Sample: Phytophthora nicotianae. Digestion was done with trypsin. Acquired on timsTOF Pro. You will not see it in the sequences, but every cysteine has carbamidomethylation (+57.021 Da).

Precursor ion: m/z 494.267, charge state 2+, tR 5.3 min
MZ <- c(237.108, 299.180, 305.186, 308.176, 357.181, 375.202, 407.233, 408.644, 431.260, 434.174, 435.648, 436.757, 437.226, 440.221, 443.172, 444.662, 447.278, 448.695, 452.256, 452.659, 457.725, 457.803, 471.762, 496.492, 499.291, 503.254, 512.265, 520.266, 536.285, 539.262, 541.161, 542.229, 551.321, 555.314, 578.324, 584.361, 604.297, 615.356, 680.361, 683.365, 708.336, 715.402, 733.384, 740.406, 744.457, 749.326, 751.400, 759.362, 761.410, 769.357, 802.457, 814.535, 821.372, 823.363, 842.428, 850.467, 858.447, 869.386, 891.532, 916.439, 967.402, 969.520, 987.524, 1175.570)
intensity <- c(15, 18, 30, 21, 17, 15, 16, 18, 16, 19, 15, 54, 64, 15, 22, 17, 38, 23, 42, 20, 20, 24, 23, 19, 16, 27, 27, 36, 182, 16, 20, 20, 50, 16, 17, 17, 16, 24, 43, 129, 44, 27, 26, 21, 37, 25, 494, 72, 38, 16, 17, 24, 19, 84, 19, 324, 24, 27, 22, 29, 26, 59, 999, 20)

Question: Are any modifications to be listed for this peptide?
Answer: Modifications to report: none.

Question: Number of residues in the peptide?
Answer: Residues: 9.

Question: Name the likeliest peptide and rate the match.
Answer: HVAEVFTGK (confidence 0.99)

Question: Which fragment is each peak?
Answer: y3 (305.186); b3 (308.176); y4 (452.256); b5 (536.285); y5 (551.321); y6 (680.361); y7-H2O (733.384); y7 (751.400); y8 (850.467); prec (987.524)

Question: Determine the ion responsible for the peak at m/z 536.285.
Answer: The peak at m/z 536.285 is the ion b5, which here means the first 5 residues (HVAEV), charge 1+.

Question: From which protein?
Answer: ATP synthase subunit beta (AM587_10013144, W2GK80), residues 441 to 449 (shared; other genes: 1).

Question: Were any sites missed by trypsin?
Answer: No, none.

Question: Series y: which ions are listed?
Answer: y3, y4, y5, y6, y7 and y8.